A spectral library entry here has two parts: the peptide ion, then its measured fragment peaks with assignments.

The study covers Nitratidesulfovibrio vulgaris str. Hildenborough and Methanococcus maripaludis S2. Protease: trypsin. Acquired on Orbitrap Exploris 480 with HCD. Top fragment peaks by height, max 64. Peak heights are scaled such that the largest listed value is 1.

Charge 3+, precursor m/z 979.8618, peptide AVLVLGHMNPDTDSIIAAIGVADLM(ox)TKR
129.103 0.14
136.076 0.06
143.119 0.09 "a(2)"
171.114 0.11 "b(2)"
175.120 0.13 "y(1)"
185.130 0.07 "int IA"
256.167 0.06 "int IAA"
284.199 0.22 "b(3)"
383.268 0.16 "b(4)"
429.163 0.08 "int PDTD"
496.354 0.06 "b(5)"
498.185 0.10
503.775 0.11 "y(9)^2"
516.192 0.07
560.316 0.10 "y(10)^2"
595.836 0.08 "y(11)^2"
624.830 0.10 "b(12)^2"
631.358 0.09 "y(12)^2"
664.385 0.14 "y(5)"
682.341 0.13 "b(13)^2"
687.901 0.07 "y(13)^2"
690.445 0.08
708.338 0.07
716.852 0.48 "b(14)-18^2"
725.857 0.43 "b(14)^2"
759.397 0.06
768.396 0.09
773.394 0.40 "b(15)-18^2"
779.412 0.13 "y(6)"
782.400 0.14 "b(15)^2"
786.447 0.08 "y(7)-64"
821.479 0.08 "b(8)"
838.946 0.22 "b(16)^2"
850.452 0.31 "y(7)"
874.462 0.16 "b(17)^2"
885.511 0.08
909.982 0.06 "b(18)^2"
935.519 0.49 "b(9)"
942.541 0.36 "y(9)-64"
949.517 0.19 "y(8)"
958.527 0.09 "prec-64^3"
959.204 0.08
971.509 0.06
974.185 0.06 "prec-17^3"
1002.527 0.09
1006.541 1.00 "y(9)"
1055.631 0.14 "y(10)-64"
1059.554 0.06
1112.054 0.10
1119.623 0.38 "y(10)"
1126.665 0.13 "y(11)-64"
1147.598 0.10 "b(11)"
1190.662 0.34 "y(11)"
1193.596 0.08
1197.703 0.12 "y(12)-64"
1221.610 0.11 "y(23)^2"
1261.697 0.35 "y(12)"
1310.777 0.06
1363.688 0.07 "b(13)"
1374.779 0.15 "y(13)"
1432.694 0.21 "b(14)-18"
1450.705 0.18 "b(14)"
1545.770 0.06 "b(15)-18"
1563.793 0.13 "b(15)"
Estimated confidence: 0.99

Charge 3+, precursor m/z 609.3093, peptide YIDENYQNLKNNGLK
129.103 0.31 "y(1)-18"
130.087 0.09 "y(1)-17"
136.076 1.00 "Imm-Y"
147.113 0.18 "y(1)"
175.120 0.04
185.166 0.06
201.125 0.04
203.123 0.05
217.082 0.07 "int DE-28"
245.078 0.10 "int DE"
249.160 0.78 "a(2)"
277.155 0.09 "b(2)"
326.146 0.07
344.159 0.10
355.074 0.04
359.121 0.15 "int DEN"
392.183 0.04 "b(3)"
429.246 0.06
431.263 0.06 "y(4)"
457.246 0.04
494.194 0.04
496.245 0.04
508.768 0.15
522.184 0.05 "int DENY"
545.305 0.12 "y(5)"
574.343 0.07
592.333 0.05
596.331 0.08 "y(10)^2"
600.827 0.07
601.311 0.05
611.323 0.04
617.290 0.07
653.352 0.15 "y(11)^2"
673.402 0.12 "y(6)"
674.391 0.05
708.867 0.06 "y(12)-18^2"
709.367 0.07 "y(12)-18^2 isotope"
717.876 0.09 "y(12)^2"
718.375 0.10 "y(12)^2 isotope"
730.382 0.10
744.370 0.05
745.385 0.05
758.376 0.04
762.380 0.53
766.875 0.15 "y(13)-17^2"
775.387 0.65 "y(13)^2"
786.491 0.07 "y(7)"
831.929 0.15 "y(14)^2"
875.470 0.05
883.505 0.05 "y(8)-17"
900.527 0.20 "y(8)"
959.456 0.07
987.527 0.04
994.546 0.04
997.339 0.04
1005.499 0.07
1011.569 0.08 "y(9)-17"
1016.528 0.07
1018.553 0.04
1028.588 0.13 "y(9)"
1029.578 0.06
1090.510 0.06
1105.575 0.05
1191.661 0.04 "y(10)"
Estimated confidence: 0.99